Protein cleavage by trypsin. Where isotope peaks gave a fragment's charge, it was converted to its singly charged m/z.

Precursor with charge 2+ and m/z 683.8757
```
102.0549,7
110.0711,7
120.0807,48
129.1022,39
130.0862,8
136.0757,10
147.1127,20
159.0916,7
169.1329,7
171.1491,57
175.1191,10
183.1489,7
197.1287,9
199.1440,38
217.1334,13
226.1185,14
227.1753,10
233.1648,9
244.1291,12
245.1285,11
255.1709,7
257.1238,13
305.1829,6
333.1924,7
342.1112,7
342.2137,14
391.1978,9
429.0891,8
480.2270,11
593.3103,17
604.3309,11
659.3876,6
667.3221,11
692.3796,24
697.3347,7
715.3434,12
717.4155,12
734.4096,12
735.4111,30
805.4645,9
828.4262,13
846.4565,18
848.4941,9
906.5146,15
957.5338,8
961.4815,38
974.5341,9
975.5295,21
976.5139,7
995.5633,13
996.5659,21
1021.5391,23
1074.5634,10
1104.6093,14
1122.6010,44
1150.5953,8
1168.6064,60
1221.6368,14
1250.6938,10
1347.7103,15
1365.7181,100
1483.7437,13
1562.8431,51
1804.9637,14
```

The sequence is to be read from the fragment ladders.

For the precursor at m/z 683.8757 in charge state 2+, the neutral mass is 1365.737 Da.

y series, read from the C-terminus, beginning at water plus a proton (19.018):
y1 147.1127: +128.0949 = K
y2 333.1924: +186.0797 = W
y3 480.2270: +147.0346 = M(+15.99)
y4 593.3103: +113.0833 = L/I
y5 692.3796: +99.0693 = V
y6 805.4645: +113.0849 = L/I
y7 906.5146: +101.0501 = T
y8 1021.5391: +115.0245 = D
y9 1168.6064: +147.0673 = F
End of the y ladder to MH+: 198.14 = maybe V + V

These steps get as far as [198.14 Da]FDTLVLM(ox)WK, leaving the gaps open. Mass does not tell L from I, so L stands for either.

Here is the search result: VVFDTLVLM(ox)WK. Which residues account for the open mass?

Gap 198.14 -> VV (198.137)
The whole peptide comes to 1365.737 Da, against 1365.737 measured.

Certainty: high, 99%
Matched peaks:
imm. F	120.08
y1-H2O	129.10
y1-NH3	130.09
y1	147.11
imm. W	159.09
a2	171.15
b2	199.14
y2	333.19
y3	480.23
y4	593.31
y5	692.38
y6	805.46
y7	906.51
y8-CH4SO	957.53
y8	1021.54
y9-CH4SO	1104.61
y9-H2O	1150.60
y9	1168.61